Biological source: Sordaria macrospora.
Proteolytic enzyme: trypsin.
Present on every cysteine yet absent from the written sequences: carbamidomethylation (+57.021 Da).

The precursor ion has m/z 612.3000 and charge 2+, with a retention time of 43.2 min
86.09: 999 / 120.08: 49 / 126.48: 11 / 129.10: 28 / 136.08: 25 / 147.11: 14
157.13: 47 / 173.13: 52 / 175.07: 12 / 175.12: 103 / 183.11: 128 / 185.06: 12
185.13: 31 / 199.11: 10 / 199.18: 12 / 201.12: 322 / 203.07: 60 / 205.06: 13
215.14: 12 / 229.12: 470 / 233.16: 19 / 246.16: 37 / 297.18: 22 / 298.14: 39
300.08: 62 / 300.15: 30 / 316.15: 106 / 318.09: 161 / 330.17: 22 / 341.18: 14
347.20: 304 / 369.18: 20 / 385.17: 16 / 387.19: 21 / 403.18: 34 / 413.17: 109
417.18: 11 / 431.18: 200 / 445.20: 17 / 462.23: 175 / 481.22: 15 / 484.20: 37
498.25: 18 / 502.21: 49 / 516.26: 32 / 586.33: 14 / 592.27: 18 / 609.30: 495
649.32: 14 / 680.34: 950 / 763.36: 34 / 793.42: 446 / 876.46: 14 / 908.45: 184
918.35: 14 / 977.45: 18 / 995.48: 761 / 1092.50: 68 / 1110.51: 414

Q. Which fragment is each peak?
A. y1 = 175.12, y2 = 246.16, y3 = 347.20, y4 = 462.23, y5 = 609.30, y6 = 680.34, y7 = 793.42, y8 = 908.45, y9 = 995.48, y10 = 1110.51, b2 = 229.12, b3 = 316.15, b4 = 431.18, y3-NH3 = 330.17, y4-NH3 = 445.20, y5-NH3 = 592.27, y10-H2O = 1092.50, b3-H2O = 298.14, b4-H2O = 413.17, a2 = 201.12, a4 = 403.18, int. LA-CO = 157.13, int. DS-CO = 175.07, int. DS-H2O = 185.06, int. LA = 185.13, int. DS = 203.07, int. DSD-H2O = 300.08, int. DLA = 300.15, int. DSD = 318.09, int. SDLA = 387.19, imm. F = 120.08

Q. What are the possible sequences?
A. IDSDLAFDTAR - secure

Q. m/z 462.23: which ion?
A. The peak at m/z 462.23 belongs to y4, i.e. the last 4 residues (DTAR), charge 1+.

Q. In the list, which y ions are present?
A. y1, y2, y3, y4, y5, y6, y7, y8, y9 and y10.